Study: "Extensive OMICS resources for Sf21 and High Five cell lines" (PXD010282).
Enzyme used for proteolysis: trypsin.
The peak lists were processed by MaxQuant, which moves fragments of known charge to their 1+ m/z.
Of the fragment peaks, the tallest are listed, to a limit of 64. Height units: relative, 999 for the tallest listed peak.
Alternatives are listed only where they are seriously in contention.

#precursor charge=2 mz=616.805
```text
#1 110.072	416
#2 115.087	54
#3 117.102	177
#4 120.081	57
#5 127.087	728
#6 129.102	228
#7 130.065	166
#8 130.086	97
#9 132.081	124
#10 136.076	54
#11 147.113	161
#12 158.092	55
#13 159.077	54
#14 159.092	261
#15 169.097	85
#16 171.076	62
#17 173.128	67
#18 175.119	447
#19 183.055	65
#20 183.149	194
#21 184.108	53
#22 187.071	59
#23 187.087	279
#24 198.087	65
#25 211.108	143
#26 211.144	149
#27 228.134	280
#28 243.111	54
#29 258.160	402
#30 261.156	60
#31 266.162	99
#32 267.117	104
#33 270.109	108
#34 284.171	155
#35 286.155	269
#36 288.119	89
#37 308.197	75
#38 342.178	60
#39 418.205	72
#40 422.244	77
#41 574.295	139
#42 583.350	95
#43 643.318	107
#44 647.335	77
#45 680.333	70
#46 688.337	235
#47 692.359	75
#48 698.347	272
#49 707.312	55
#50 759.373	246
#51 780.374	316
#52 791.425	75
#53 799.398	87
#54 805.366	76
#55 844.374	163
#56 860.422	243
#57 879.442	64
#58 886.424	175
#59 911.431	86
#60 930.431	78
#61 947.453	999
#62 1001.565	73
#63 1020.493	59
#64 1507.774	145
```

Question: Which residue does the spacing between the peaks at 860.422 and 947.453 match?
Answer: A difference of 87.031 is observed; it matches serine (S), residue mass 87.032.

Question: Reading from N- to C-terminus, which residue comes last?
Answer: R = arginine.

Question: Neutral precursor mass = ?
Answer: 1231.595 Da [(m/z − 1.00728) × 2].

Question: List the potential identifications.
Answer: VWSTANGVQDR (99%)

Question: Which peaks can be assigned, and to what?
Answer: y1-NH3 158.092, immonium W 159.092, y1 175.119, internal ANG 243.111, a2 258.160, b2 286.155, internal ANGV 342.178, y3 418.205, y5 574.295, y6 688.337, y7 759.373, y8 860.422, y9-NH3 930.431, y9 947.453

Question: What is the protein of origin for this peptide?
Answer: WD repeat-containing protein 48 homolog (LOC118279272, A0A2H1W447, Spodoptera frugiperda), residues 49 to 59.

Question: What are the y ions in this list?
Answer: y1, y3, y5, y6, y7, y8 and y9.

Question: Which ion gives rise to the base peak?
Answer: The m/z 947.453 peak is y9, meaning the last 9 residues (STANGVQDR), charge 1+.